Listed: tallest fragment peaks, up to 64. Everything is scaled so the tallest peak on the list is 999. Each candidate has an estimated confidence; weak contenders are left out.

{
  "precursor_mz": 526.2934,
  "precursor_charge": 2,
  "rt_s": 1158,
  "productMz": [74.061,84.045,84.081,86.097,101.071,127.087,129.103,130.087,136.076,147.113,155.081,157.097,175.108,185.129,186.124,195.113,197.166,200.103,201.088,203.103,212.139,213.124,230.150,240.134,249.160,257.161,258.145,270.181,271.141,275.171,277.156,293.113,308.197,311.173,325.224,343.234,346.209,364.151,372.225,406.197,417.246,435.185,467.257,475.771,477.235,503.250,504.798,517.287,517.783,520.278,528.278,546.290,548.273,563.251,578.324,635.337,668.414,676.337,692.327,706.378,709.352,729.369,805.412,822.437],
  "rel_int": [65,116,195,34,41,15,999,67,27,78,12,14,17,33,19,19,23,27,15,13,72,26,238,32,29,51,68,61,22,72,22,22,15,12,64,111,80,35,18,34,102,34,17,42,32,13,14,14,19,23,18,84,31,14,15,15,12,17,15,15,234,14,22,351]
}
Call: TKLYEAAQK (99%)
PTMs: none
Elemental formula: C47H78N12O15
Calculated mass: 1050.5710 Da
Precursor error: +1.2 ppm
Bond coverage: 8 of 8
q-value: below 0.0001
Order not fixed by the main ion series: none
Peak assignments:
y1: 147.113
y2: 275.171
y3: 346.209
y4: 417.246
y5: 546.290
y6: 709.352
y7: 822.437
y8++: 475.771
b2: 230.150
b3: 343.234
b5: 635.337
b6: 706.378
y1-H2O: 129.103
y1-NH3: 130.087
y2-H2O: 257.161
y2-NH3: 258.145
y5-H2O: 528.278
y6-NH3: 692.327
y7-NH3: 805.412
y8-NH3++: 467.257
b2-H2O: 212.139
b2-NH3: 213.124
b3-H2O: 325.224
a1: 74.061
precursor-H2O++: 517.287
precursor-NH3++: 517.783
AQ internal: 200.103
EA internal: 201.088
LY-CO internal: 249.160
AAQ internal: 271.141
LY internal: 277.156
YE internal: 293.113
YEA internal: 364.151
LYE internal: 406.197
YEAA internal: 435.185
LYEA internal: 477.235
immonium E-H2O: 84.045
immonium K-NH3: 84.081
immonium L/I: 86.097
immonium Q: 101.071
immonium Y: 136.076

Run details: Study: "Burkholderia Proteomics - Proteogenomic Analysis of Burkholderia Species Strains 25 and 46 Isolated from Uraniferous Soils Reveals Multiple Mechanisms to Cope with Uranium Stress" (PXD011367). Taxon: Burkholderia sp. H5.7(2011). The sample was digested using trypsin. Instrument used: Q Exactive.